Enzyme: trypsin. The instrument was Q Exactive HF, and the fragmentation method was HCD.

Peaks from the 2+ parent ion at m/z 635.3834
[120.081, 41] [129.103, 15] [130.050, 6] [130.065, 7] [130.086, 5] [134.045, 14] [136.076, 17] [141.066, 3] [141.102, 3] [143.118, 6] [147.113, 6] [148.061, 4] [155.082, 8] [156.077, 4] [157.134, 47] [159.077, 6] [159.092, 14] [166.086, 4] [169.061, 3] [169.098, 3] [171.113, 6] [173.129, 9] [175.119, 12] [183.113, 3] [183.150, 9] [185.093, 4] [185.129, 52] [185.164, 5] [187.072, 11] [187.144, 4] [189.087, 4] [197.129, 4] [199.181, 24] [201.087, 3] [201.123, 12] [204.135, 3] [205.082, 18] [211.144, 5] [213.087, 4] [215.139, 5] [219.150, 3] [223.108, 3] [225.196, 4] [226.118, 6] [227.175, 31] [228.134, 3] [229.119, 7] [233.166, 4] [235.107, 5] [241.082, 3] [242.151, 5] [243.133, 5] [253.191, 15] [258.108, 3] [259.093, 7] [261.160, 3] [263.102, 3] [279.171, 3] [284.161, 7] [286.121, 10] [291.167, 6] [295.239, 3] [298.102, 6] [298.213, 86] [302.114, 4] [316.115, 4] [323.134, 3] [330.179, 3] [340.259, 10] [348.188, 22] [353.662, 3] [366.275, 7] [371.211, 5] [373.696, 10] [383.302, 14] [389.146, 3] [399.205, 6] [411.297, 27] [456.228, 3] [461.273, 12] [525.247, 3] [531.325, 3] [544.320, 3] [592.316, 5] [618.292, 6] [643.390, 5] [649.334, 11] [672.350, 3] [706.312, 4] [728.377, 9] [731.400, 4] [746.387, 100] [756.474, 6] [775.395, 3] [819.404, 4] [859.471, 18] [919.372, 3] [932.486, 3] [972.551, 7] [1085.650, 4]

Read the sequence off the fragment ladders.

The precursor m/z of 635.3834 at charge 2+ translates to a neutral mass of 1268.752 Da.

Reading from the C-terminal end, the y series starts at water plus a proton (19.018):
y1 147.113: +128.095 = K
y2 204.135: +57.022 = G
y3 291.167: +87.032 = S
y4 348.188: +57.021 = G
y5 461.273: +113.085 = L/I
y6 592.316: +131.043 = M
y7 649.334: +57.018 = G
y8 746.387: +97.053 = P
y9 859.471: +113.084 = L/I
y10 972.551: +113.080 = L/I
Subtracting the last y ion from MH+: 297.21 = residues not identified by this step

Here is the b series, read from the N-terminus and starting from a proton (1.007):
b2 185.129: +184.122 = a gap consistent with A + L/I
b3 298.213: +113.084 = L/I
b4 411.297: +113.084 = L/I

Result: <184.122>LLLPGMLGSGK, incomplete where a mass is shown. Read L as L or I.

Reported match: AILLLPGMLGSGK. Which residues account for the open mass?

184.122 = AI (calculated 184.121)
Whole peptide: calculated 1268.753 Da, measured 1268.752.

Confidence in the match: 99%
Identified fragments:
| m/z | ion |
|---|---|
| 129.103 | y1-H2O |
| 130.086 | y1-NH3 |
| 143.118 | internal-LG-CO |
| 147.113 | y1 |
| 155.082 | internal-PG |
| 157.134 | a2 |
| 171.113 | internal-LG |
| 183.150 | internal-LP-CO |
| 185.129 | b2 |
| 199.181 | internal-IL-CO |
| 204.135 | y2 |
| 211.144 | internal-LP |
| 227.175 | internal-IL |
| 286.121 | internal-PGM |
| 291.167 | y3 |
| 298.213 | b3 |
| 330.179 | y4-H2O |
| 340.259 | internal-ILL |
| 348.188 | y4 |
| 373.696 | y8++ |
| 383.302 | a4 |
| 399.205 | internal-LPGM |
| 411.297 | b4 |
| 456.228 | internal-PGMLG |
| 461.273 | y5 |
| 592.316 | y6 |
| 649.334 | y7 |
| 728.377 | y8-H2O |
| 746.387 | y8 |
| 859.471 | y9 |
| 972.551 | y10 |